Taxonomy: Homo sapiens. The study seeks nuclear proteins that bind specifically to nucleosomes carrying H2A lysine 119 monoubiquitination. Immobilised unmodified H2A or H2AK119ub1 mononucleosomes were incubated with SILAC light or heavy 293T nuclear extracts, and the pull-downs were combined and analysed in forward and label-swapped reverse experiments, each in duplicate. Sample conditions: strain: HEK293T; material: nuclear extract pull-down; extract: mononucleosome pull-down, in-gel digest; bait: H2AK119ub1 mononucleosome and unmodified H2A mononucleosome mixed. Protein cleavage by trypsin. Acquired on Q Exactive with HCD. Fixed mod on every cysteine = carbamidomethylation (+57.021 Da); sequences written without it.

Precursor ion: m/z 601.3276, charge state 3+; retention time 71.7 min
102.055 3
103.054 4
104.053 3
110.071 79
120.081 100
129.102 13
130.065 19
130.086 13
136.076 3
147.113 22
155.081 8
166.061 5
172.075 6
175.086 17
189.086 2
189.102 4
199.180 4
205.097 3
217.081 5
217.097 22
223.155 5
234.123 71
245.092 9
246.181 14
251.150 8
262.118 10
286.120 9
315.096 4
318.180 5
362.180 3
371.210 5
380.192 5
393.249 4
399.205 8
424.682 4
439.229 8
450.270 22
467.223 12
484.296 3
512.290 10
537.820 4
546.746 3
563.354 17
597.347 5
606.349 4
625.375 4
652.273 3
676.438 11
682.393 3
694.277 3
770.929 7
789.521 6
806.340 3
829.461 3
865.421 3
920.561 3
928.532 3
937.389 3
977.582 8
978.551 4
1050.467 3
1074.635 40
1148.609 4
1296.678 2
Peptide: NFSEIHPGMLLIGFVK
Est. probability: 99%
Mods: none
Matched intensity: 78%
Cleavages seen: 12 of 15
Order taken from the database: N1-F2, S3-I5
Annotation:
* 102.055 = immonium E
* 104.053 = immonium M
* 110.071 = immonium H
* 120.081 = immonium F
* 129.102 = y1-H2O
* 130.086 = y1-NH3
* 147.113 = y1
* 155.081 = int. PG
* 189.086 = int. SE-CO
* 205.097 = int. GF
* 217.081 = int. SE
* 223.155 = int. IH-CO
* 234.123 = a2
* 245.092 = b2-NH3
* 246.181 = y2
* 251.150 = int. IH
* 262.118 = b2
* 286.120 = int. PGM
* 318.180 = int. IGF
* 362.180 = int. EIH-H2O
* 380.192 = int. EIH
* 393.249 = y3
* 399.205 = int. PGML
* 450.270 = y4
* 467.223 = int. SEIH
* 512.290 = int. PGMLL
* 537.820 = y10++
* 563.354 = y5
* 606.349 = y11++
* 625.375 = int. PGMLLI
* 676.438 = y6
* 770.929 = y14++
* 789.521 = y7
* 920.561 = y8
* 977.582 = y9
* 1074.635 = y10